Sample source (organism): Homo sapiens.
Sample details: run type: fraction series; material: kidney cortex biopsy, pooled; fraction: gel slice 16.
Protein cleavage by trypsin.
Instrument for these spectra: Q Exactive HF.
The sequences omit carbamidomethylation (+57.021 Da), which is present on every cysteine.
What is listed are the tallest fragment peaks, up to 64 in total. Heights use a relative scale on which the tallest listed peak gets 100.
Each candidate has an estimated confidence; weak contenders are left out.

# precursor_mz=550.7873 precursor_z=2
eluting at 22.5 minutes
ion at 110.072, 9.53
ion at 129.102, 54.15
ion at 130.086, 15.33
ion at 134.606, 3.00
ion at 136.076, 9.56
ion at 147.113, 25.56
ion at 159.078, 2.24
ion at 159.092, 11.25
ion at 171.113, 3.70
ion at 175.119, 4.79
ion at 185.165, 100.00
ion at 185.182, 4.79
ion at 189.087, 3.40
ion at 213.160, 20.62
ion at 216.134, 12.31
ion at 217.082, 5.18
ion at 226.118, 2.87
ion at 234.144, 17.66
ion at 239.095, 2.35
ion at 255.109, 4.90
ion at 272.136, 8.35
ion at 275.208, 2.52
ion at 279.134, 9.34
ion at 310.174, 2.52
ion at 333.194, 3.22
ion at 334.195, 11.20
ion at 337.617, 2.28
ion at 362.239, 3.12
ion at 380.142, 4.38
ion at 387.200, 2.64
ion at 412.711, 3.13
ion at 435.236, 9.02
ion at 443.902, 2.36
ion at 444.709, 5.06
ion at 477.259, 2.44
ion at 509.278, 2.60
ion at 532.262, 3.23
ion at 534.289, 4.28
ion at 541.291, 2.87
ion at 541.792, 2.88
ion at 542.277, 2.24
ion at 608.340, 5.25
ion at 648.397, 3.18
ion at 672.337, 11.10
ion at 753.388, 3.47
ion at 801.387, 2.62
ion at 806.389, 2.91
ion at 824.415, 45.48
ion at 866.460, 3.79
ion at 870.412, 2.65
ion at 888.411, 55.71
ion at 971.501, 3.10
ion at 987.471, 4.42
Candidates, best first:
1. LVSEYM[+15.9949]SKK | 99%
PTMs: oxidation on M6 | Calculated monoisotopic mass: 1099.5583 Da | Share of listed intensity explained: 73% | Cleavages seen: 8 of 8 | Source protein: Alcohol dehydrogenase class-3 (ADH5, P11766) | Position in protein: 331-339
Annotated peaks: y1-18 (129.102) | y1-17 (130.086) | imm(Y) (136.076) | y1 (147.113) | a2 (185.165) | int(SE-28) (189.087) | b2 (213.160) | int(SK) (216.134) | int(SE) (217.082) | y2 (275.208) | y3 (362.239) | int(SEY) (380.142) | y7-64^2 (412.711) | y7^2 (444.709) | y4 (509.278) | prec-17^2 (542.277) | y5-64 (608.340) | y5 (672.337) | y6 (801.387) | y7-64 (824.415) | y7-18 (870.412) | y7 (888.411) | y8 (987.471)